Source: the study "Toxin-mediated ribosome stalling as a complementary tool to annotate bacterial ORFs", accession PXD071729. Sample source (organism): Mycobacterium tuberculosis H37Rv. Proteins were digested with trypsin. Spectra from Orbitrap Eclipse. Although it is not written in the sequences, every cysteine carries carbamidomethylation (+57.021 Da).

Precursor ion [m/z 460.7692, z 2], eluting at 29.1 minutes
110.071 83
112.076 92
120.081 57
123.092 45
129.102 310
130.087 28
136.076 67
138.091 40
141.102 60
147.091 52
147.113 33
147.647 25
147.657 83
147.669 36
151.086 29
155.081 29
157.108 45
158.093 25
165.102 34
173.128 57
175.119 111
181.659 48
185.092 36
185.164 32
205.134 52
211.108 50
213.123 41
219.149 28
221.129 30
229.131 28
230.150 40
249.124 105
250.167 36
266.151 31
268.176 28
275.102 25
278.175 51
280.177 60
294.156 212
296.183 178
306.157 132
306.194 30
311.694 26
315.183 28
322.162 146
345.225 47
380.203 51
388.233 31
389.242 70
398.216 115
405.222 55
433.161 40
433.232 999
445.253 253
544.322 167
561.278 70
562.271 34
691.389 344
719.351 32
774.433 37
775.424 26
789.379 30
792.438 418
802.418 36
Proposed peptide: KTFVGAAAR [almost certain]
Calculated mass: 919.5240 Da; Matched intensity: 28%; Protein match: D-alanyl-D-alanine carboxypeptidase DacB2 (dacB2, I6Y204); Location: 239-247; Organism: Mycobacterium tuberculosis; Residues whose order the peaks leave open: none
Peaks accounted for: immonium F = 120.081 | y1-H2O = 157.108 | y1-NH3 = 158.093 | y1 = 175.119 | b2-NH3 = 213.123 | y2-NH3 = 229.131 | b2 = 230.150 | y4 = 388.233 | y5 = 445.253 | y6 = 544.322 | y7 = 691.389 | y8-H2O = 774.433 | y8 = 792.438